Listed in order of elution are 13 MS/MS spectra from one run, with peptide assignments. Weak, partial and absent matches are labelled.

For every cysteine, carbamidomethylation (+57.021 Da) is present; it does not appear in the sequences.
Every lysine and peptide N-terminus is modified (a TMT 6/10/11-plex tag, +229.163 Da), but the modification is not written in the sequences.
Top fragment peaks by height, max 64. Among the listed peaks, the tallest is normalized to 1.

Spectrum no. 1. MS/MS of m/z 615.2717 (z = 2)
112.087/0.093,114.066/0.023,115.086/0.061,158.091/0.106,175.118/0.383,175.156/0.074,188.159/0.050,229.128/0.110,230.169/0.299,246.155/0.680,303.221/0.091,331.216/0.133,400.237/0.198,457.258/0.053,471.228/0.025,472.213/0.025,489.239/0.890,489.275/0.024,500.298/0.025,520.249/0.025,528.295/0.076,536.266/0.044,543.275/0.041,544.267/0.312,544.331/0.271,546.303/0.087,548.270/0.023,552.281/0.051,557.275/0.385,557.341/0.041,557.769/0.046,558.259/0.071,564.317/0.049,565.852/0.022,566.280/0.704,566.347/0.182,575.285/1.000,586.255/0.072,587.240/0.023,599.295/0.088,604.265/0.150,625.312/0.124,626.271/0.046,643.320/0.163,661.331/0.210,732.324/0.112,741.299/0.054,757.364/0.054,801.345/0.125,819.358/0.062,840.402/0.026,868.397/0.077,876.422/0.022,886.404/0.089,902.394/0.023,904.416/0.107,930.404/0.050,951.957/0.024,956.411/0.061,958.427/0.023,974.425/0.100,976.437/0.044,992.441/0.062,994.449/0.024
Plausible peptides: {"TS[Phospho]GADGGEAR": 0.98}
Calculated monoisotopic mass: 1228.5288 Da; Precursor mass error: +0.0 ppm; Intensity explained: 54%; Stretches of unproven order: G3-A4, G6-E8
Peak labels: 112.087 = immonium R-17; 158.091 = y1-17; 175.118 = y1; 229.128 = y2-17; 230.169 = cleaved tag; 246.155 = y2; 303.221 = a1; 331.216 = b1; 400.237 = b2-98; 457.258 = b3-98; 471.228 = y5-18; 472.213 = y5-17; 489.239 = y5; 528.295 = b4-98; 566.280 = precursor-98^2; 586.255 = y6-18; 587.240 = y6-17; 604.265 = y6; 626.271 = b4; 643.320 = b5-98; 732.324 = y8; 741.299 = b5; 757.364 = b7-98; 801.345 = y9-98; 886.404 = b8-98

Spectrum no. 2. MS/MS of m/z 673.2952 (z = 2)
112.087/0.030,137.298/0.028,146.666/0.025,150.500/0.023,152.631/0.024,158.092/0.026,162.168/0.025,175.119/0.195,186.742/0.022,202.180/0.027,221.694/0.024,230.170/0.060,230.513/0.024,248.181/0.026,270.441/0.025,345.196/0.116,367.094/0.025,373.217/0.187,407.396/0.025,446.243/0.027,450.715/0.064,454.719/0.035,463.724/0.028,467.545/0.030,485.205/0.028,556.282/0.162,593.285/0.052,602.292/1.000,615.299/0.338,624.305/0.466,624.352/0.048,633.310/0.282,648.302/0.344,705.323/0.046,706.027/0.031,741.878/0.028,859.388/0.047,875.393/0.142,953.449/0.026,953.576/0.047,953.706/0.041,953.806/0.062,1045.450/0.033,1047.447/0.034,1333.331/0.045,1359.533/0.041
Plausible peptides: {"DTSDGTS[Phospho]PTR": 0.95}
Calculated monoisotopic mass: 1344.5761 Da; Precursor mass error: -0.2 ppm; Intensity explained: 37%; Stretches of unproven order: S3-D4, T6-S7, P8-T9
Peak labels: 112.087 = immonium R-17; 158.092 = y1-17; 175.119 = y1; 230.170 = cleaved tag; 345.196 = b1; 373.217 = y3; 446.243 = b2; 624.305 = precursor-98^2; 648.302 = b4; 705.323 = b5; 875.393 = b7-98

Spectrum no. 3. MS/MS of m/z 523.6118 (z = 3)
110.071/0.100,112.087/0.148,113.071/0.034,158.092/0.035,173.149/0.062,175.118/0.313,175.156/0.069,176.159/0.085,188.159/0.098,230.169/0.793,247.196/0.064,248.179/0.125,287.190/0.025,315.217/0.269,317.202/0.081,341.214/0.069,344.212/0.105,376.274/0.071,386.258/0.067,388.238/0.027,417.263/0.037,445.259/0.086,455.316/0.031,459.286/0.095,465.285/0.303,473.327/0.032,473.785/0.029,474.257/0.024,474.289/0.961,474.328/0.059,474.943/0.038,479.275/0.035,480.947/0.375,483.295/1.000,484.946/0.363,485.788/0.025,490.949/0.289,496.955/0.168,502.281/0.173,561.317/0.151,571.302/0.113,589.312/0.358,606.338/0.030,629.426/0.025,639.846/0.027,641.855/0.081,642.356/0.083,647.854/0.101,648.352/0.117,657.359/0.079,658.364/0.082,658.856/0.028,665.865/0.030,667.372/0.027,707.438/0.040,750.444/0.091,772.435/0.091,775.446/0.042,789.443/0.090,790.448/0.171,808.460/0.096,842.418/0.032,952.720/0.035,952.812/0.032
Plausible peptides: {"NTGSPSS[Phospho]PKR": 0.80, "NTGSPS[Phospho]SPKR": 0.15}
The site of the modification is ambiguous.
Peak labels under the best match: 112.087 = immonium R-17; 158.092 = y1-17; 175.118 = y1; 230.169 = cleaved tag; 315.217 = y3^2; 344.212 = b1; 417.263 = a2; 445.259 = b2; 474.289 = a3; 490.949 = precursor-98^3; 502.281 = b3; 561.317 = a4; 571.302 = b4-18; 589.312 = b4; 629.426 = y3; 842.418 = b7-98

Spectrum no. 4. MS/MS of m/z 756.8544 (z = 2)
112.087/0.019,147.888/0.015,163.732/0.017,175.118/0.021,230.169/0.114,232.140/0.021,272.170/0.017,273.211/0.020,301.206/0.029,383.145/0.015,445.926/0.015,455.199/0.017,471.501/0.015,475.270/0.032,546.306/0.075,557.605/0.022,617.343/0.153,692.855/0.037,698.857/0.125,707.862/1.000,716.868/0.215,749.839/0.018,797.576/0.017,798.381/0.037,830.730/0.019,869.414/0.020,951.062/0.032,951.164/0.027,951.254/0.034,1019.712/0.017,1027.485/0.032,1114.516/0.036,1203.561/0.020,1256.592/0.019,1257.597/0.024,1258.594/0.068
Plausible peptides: {"ASSAAPAS[Phospho]AGGGSGR": 0.60, "ASSAAPASAGGGS[Phospho]GR": 0.40}
The site of the modification is ambiguous.
Peak labels under the best match: 112.087 = immonium R-17; 175.118 = y1; 230.169 = cleaved tag; 232.140 = y2; 273.211 = a1; 301.206 = b1; 475.270 = b3; 546.306 = b4; 617.343 = b5; 707.862 = precursor-98^2; 798.381 = y10-98; 869.414 = y11-98; 1027.485 = y13-98; 1114.516 = y14-98

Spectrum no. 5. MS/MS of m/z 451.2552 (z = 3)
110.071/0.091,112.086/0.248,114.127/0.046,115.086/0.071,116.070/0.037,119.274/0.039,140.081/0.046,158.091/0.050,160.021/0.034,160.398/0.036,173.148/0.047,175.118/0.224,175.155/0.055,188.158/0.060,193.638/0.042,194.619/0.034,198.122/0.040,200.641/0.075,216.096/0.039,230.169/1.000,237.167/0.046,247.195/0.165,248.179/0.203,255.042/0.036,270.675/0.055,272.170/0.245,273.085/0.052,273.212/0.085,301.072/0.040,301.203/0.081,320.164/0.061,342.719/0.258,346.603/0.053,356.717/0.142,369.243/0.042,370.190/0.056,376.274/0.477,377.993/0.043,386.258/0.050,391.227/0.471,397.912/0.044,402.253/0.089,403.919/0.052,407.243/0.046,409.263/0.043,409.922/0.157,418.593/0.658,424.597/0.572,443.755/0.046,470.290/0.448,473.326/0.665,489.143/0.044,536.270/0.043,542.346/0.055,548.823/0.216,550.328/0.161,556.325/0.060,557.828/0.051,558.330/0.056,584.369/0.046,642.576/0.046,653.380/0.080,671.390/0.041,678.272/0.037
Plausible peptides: {"RTPQS[Phospho]PK": 0.95}
Calculated monoisotopic mass: 1350.7426 Da; Precursor mass error: +0.8 ppm; Intensity explained: 49%; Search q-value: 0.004; Stretches of unproven order: T2-P3
Peak labels: 112.086 = immonium R-17; 193.638 = b1^2; 230.169 = cleaved tag; 237.167 = y2^2; 356.717 = b4^2; 376.274 = y1; 391.227 = b5-98^2; 418.593 = precursor-98^3; 470.290 = b2-17; 473.326 = y2; 542.346 = y3-98; 584.369 = b3

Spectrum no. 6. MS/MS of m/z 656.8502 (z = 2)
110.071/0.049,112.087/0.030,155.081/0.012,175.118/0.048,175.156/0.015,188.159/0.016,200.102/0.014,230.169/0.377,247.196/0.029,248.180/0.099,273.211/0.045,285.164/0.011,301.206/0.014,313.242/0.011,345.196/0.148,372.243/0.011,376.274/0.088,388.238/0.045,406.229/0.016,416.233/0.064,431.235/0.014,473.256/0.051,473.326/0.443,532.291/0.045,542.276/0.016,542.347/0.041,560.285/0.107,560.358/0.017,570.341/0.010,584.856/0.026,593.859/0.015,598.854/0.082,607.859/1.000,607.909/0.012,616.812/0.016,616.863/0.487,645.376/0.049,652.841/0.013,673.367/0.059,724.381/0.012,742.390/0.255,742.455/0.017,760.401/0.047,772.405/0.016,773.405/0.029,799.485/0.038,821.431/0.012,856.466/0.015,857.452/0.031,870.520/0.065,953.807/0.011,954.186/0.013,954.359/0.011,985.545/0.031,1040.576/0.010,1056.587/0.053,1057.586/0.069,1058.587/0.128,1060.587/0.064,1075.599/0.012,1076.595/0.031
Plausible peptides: {"DAGSLS[Phospho]PK": 0.99}
Calculated monoisotopic mass: 1311.6841 Da; Precursor mass error: +1.3 ppm; Intensity explained: 63%; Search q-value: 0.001; Stretches of unproven order: none
Peak labels: 230.169 = cleaved tag; 345.196 = b1; 376.274 = y1; 388.238 = a2; 416.233 = b2; 473.256 = b3; 473.326 = y2; 532.291 = a4; 542.276 = b4-18; 542.347 = y3-98; 560.285 = b4; 607.859 = precursor-98^2; 645.376 = a5; 673.367 = b5; 742.390 = b6-98; 799.485 = y6-98; 870.520 = y7-98

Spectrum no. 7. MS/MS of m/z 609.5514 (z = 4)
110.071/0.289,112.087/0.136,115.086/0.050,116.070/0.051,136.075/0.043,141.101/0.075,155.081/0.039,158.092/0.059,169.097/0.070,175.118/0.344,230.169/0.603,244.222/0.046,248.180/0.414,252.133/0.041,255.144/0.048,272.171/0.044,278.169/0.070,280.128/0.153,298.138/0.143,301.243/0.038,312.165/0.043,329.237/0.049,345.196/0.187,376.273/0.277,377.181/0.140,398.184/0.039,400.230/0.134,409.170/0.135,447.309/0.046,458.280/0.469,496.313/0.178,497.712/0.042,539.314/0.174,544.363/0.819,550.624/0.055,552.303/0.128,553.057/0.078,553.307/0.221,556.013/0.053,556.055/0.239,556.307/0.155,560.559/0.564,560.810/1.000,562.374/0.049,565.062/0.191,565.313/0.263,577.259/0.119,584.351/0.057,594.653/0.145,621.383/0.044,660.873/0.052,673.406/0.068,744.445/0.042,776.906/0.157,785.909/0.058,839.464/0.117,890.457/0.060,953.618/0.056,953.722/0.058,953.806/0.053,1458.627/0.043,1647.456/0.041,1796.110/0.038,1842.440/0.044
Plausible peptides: {"DIPPPS[Phospho]S[Phospho]RGGSRPGTAIAGPR": 0.35, "DIPPPSS[Phospho]RGGS[Phospho]RPGTAIAGPR": 0.30, "DIPPPS[Phospho]SRGGS[Phospho]RPGTAIAGPR": 0.25}
The site of the modification is ambiguous.
Peak labels under the best match: 112.087 = immonium R-17; 158.092 = y1-17; 175.118 = y1; 230.169 = cleaved tag; 255.144 = y2-17; 272.171 = y2; 312.165 = y3-17; 345.196 = b1; 400.230 = y4; 458.280 = b2; 584.351 = y6; 839.464 = y9

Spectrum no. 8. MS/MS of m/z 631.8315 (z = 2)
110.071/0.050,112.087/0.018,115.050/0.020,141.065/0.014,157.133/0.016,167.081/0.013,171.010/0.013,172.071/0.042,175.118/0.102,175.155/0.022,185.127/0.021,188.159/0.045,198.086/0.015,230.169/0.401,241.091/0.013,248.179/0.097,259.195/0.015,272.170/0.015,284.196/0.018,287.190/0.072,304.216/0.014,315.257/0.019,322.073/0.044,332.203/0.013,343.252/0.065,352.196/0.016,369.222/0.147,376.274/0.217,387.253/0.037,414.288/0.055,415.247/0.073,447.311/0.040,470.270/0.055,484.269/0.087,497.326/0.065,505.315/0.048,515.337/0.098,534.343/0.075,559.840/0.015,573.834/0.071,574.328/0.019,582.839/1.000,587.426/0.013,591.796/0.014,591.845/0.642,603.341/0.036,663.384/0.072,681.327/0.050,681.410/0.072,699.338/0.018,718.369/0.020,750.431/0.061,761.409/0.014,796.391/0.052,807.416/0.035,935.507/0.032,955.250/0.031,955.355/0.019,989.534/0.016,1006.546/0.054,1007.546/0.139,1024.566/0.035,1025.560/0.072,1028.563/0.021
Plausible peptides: {"GQS[Phospho]FSAK": 0.99}
Calculated monoisotopic mass: 1261.6473 Da; Precursor mass error: +0.9 ppm; Intensity explained: 45%; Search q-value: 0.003; Stretches of unproven order: none
Peak labels: 230.169 = cleaved tag; 259.195 = a1; 287.190 = b1; 332.203 = y4-18^2; 376.274 = y1; 387.253 = a2; 415.247 = b2; 447.311 = y2; 484.269 = b3-98; 534.343 = y3; 582.839 = precursor-98^2; 681.410 = y4; 718.369 = b5-98; 750.431 = y5-98

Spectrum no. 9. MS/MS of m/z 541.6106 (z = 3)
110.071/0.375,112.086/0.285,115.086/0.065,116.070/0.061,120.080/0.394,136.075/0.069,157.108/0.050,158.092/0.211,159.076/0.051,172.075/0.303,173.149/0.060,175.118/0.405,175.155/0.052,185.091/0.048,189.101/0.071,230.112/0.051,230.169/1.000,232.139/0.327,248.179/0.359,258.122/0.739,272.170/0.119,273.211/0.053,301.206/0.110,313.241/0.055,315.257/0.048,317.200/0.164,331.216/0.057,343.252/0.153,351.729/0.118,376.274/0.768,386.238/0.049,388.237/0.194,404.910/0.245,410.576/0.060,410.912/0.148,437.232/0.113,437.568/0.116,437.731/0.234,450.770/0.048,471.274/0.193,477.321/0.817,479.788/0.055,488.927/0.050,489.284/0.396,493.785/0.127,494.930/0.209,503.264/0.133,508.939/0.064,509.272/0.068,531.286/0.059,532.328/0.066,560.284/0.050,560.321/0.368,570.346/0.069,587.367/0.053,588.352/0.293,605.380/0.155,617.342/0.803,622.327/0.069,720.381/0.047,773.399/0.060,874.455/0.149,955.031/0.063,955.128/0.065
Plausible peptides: {"SATAGSS[Phospho]FQTK": 0.65, "SATAGS[Phospho]SFQTK": 0.35}
The site of the modification is ambiguous.
Peak labels under the best match: 120.080 = immonium F; 230.112 = int TAG; 230.169 = cleaved tag; 317.200 = b1; 376.274 = y1; 388.237 = b2; 471.274 = b3-18; 477.321 = y2; 489.284 = b3; 532.328 = a4; 560.321 = b4; 587.367 = y3-18; 588.352 = y3-17; 605.380 = y3; 617.342 = b5; 773.399 = b7-98

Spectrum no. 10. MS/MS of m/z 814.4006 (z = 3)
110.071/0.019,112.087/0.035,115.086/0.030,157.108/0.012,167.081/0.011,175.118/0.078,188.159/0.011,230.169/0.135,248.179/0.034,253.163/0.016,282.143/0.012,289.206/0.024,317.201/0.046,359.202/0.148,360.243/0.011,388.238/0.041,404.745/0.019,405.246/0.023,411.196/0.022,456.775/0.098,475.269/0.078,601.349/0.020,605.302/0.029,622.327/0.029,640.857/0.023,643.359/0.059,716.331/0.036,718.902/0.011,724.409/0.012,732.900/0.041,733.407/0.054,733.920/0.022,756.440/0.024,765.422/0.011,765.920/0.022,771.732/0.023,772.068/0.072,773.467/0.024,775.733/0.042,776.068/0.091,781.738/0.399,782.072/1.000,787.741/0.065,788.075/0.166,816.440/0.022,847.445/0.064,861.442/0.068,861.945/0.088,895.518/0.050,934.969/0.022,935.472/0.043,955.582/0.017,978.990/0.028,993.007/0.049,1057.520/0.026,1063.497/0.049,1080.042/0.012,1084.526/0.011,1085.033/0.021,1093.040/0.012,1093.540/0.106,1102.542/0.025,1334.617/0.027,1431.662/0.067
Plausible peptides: {"SASPALRPPSSPSPCPPS[Phospho]PSR": 0.99}
Calculated monoisotopic mass: 2440.1773 Da; Precursor mass error: +1.1 ppm; Intensity explained: 71%; Stretches of unproven order: P4-A5, P8-S11, P12-S13, P14-C15, P16-S18, P19-S20
Peak labels: 112.087 = immonium R-17; 157.108 = y1-18; 175.118 = y1; 230.169 = cleaved tag; 282.143 = int PPS; 289.206 = a1; 317.201 = b1; 359.202 = y3; 360.243 = a2; 388.238 = b2; 456.775 = b7^2; 475.269 = b3; 622.327 = y6-98; 640.857 = b11^2; 643.359 = b5; 716.331 = y14-98^2; 732.900 = b13^2; 733.407 = b13^2 isotope; 756.440 = b6; 781.738 = precursor-98^3; 782.072 = precursor-98^3 isotope; 861.442 = b15^2; 861.945 = b15^2 isotope; 895.518 = b7-17; 934.969 = y18-98^2; 935.472 = y18-98^2 isotope; 993.007 = b18-98^2; 1063.497 = y10-98; 1334.617 = y13-98; 1431.662 = y14-98

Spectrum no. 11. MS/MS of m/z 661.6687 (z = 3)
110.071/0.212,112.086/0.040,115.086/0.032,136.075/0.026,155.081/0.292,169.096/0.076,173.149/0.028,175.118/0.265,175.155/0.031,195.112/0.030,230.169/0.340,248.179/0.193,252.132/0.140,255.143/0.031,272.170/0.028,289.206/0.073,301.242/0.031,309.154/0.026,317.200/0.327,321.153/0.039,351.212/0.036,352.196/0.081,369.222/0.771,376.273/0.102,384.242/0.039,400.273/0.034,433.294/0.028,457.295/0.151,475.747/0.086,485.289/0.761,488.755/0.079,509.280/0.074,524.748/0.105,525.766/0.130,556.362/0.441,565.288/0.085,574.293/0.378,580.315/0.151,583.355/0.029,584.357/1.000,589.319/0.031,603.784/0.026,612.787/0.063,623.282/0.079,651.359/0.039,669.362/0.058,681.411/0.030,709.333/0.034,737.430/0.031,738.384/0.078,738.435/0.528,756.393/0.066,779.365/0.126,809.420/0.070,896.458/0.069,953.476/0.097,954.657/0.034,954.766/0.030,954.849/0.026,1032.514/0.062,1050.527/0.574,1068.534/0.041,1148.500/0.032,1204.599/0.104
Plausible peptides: {"SPAVPGPPGSASAAGT[Phospho]PPR": 0.70, "SPAVPGPPGSAS[Phospho]AAGTPPR": 0.15, "SPAVPGPPGS[Phospho]ASAAGTPPR": 0.15}
The site of the modification is ambiguous.
Peak labels under the best match: 112.086 = immonium R-17; 155.081 = int PG; 169.096 = int PA; 175.118 = y1; 195.112 = int PP; 230.169 = cleaved tag; 252.132 = int PGP; 255.143 = y2-17; 272.170 = y2; 289.206 = a1; 309.154 = int GPPG; 317.200 = b1; 351.212 = y3-18; 352.196 = y3-17; 369.222 = y3; 457.295 = a3; 485.289 = b3; 509.280 = y5-98; 525.766 = y12-98^2; 556.362 = a4; 574.293 = y13-98^2; 580.315 = y6-98; 584.357 = b4; 623.282 = y13^2; 651.359 = y7-98; 681.411 = b5; 738.384 = y8-98; 738.435 = b6; 809.420 = y9-98; 896.458 = y10-98; 953.476 = y11-98; 1050.527 = y12-98; 1148.500 = y12; 1204.599 = y14-98

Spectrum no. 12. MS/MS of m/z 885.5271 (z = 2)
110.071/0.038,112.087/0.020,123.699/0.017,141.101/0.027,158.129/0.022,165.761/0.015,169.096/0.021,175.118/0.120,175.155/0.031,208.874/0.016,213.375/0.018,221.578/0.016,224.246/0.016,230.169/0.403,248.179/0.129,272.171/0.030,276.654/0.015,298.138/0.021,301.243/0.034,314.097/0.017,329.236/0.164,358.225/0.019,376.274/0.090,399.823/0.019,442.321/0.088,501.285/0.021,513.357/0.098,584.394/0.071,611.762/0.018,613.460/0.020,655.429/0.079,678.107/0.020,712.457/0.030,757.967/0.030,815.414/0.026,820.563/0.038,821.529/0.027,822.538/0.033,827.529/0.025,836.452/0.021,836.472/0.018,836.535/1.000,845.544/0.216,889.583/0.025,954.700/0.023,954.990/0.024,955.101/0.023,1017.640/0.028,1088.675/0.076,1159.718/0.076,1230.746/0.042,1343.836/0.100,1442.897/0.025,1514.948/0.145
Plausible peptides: {"VLAAAGAS[Phospho]SKK": 0.95}
Calculated monoisotopic mass: 1769.0421 Da; Precursor mass error: -1.4 ppm; Intensity explained: 64%; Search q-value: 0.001; Stretches of unproven order: A7-S8, S9-K10
Peak labels: 230.169 = cleaved tag; 301.243 = a1; 329.236 = b1; 376.274 = y1; 442.321 = b2; 513.357 = b3; 584.394 = b4; 655.429 = b5; 712.457 = b6; 820.563 = y3; 836.535 = precursor-98^2; 889.583 = y4-98; 1017.640 = y6-98; 1088.675 = y7-98; 1159.718 = y8-98; 1230.746 = y9-98; 1343.836 = y10-98

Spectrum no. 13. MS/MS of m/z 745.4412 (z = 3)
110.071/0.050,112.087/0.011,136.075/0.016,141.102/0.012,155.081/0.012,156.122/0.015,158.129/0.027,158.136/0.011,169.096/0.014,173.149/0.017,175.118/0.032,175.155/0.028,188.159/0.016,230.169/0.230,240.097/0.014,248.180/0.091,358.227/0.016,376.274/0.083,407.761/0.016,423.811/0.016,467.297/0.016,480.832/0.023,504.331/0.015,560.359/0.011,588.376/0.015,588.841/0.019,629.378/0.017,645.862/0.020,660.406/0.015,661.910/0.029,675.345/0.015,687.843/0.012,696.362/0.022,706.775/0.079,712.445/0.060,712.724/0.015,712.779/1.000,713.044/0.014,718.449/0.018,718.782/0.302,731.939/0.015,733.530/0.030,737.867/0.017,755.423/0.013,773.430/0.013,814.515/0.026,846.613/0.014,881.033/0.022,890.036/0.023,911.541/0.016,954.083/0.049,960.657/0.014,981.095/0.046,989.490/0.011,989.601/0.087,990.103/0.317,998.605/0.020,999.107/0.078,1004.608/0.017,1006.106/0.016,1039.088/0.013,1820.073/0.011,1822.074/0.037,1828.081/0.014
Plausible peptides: {"SKAS[Phospho]FSQNLKK": 0.90, "S[Phospho]KASFSQNLKK": 0.05}
The site of the modification is ambiguous.
Calculated monoisotopic mass: 2233.3007 Da; Precursor mass error: +0.5 ppm; Intensity explained: 47%; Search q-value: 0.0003; Stretches of unproven order: S1-S4, S6-Q7
Peak labels under the best match: 230.169 = cleaved tag; 376.274 = y1; 407.761 = b4-98^2; 423.811 = y3^2; 480.832 = y4^2; 588.376 = y6^2; 588.841 = b7-98^2; 645.862 = b8-98^2; 661.910 = y7^2; 712.779 = precursor-98^3; 731.939 = y9-98^2; 733.530 = y2; 814.515 = b4-98; 846.613 = y3; 881.033 = b10-98^2; 960.657 = y4

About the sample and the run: The sample was prepared from Chlamydomonas reinhardtii. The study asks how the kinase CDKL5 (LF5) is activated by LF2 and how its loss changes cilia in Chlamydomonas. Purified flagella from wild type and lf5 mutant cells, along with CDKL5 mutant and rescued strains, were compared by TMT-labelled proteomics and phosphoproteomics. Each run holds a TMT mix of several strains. Sample details: method: TMT 6-plex, Q Exactive Plus. Cleaved with trypsin. Fragmented using HCD.